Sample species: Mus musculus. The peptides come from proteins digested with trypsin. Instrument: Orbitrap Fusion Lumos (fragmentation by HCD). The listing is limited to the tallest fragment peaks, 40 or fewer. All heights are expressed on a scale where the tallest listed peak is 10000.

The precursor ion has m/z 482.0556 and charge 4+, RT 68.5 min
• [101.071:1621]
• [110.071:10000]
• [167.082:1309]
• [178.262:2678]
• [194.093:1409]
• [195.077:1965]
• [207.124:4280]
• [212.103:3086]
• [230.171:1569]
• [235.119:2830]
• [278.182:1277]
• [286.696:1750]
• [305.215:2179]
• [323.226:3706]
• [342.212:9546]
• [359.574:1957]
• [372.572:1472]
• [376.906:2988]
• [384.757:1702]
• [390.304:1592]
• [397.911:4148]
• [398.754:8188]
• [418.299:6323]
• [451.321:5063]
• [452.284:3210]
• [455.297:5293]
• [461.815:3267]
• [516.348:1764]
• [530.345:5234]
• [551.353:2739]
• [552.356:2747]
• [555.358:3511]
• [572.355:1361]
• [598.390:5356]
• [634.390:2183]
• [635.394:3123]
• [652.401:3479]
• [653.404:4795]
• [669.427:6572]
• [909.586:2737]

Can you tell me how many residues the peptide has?
11 residues.

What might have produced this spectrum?
[+304.2071]-IHQLLPHIAFK[+304.2071] (confidence 0.99)

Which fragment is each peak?
* 101.071 = Imm-Q
* 110.071 = Imm-H
* 207.124 = PH-CO internal
* 235.119 = PH internal
* 278.182 = b2^2
* 305.215 = cleaved tag
* 342.212 = b3^2
* 390.304 = a1
* 398.754 = b4^2
* 418.299 = b1
* 451.321 = y1
* 452.284 = QLLP internal
* 455.297 = b5^2
* 555.358 = b2
* 572.355 = b7^2
* 598.390 = y2
* 652.401 = y3-NH3
* 669.427 = y3
* 909.586 = b5

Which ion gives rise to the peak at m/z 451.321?
m/z 451.321: y1, the last residue (K), charge 1+.

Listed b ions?
b1, b2, b3, b4, b5 and b7.